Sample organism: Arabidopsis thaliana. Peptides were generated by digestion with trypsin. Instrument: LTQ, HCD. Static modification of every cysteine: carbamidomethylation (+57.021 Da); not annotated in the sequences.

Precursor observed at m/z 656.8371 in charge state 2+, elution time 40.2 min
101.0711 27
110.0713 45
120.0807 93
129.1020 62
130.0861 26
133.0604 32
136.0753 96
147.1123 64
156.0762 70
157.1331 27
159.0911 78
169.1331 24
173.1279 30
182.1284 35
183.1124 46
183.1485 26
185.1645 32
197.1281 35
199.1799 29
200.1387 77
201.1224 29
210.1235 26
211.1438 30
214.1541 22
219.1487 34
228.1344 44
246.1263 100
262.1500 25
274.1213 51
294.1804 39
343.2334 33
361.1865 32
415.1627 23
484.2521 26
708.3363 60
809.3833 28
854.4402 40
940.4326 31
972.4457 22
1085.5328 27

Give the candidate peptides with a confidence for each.
QVLYTPMADFK
Conf.: 99%

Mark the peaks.
101.0711 is a1, 120.0807 is immonium F, 129.1020 is y1-H2O, 130.0861 is y1-NH3, 136.0753 is immonium Y, 147.1123 is y1, 200.1387 is a2, 210.1235 is b2-H2O, 228.1344 is b2, 294.1804 is y2, 415.1627 is PMAD internal, 708.3363 is y6, 809.3833 is y7, 972.4457 is y8, 1085.5328 is y9

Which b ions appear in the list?
b2.

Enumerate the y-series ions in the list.
y1, y2, y6, y7, y8 and y9.